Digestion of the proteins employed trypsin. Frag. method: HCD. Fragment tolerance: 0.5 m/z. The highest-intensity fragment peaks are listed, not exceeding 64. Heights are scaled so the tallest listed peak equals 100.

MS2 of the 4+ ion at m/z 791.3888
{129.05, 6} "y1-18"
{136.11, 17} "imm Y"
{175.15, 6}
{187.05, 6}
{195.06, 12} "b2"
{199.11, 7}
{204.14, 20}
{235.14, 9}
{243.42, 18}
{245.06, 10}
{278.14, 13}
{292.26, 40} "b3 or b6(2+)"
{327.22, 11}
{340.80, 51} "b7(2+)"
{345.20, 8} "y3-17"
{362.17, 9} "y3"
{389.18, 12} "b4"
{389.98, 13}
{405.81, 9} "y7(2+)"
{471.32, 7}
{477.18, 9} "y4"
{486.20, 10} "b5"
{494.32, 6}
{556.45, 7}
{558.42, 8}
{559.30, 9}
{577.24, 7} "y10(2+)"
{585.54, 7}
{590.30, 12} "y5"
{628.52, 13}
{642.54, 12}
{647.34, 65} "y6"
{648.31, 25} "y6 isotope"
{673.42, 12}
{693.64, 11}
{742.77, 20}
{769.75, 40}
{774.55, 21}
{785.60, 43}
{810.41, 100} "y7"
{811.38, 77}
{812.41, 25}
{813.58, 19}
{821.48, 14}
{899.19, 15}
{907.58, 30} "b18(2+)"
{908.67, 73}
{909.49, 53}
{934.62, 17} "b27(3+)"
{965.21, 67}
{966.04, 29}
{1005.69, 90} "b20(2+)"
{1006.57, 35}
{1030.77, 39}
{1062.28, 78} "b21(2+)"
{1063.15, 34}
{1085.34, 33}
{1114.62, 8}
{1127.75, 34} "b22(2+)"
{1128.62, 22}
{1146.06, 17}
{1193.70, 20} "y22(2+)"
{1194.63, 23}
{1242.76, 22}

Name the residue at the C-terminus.
K = lysine.

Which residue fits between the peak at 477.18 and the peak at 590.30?
The distance between the peaks is 113.12, which fits the residue mass of leucine or isoleucine (L/I), 113.08.

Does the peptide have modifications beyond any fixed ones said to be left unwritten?
No, there is none to report.

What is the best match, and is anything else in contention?
GHPPPPPPPPDYGPHADSPVLMVYGLDQSK (secure, 99%)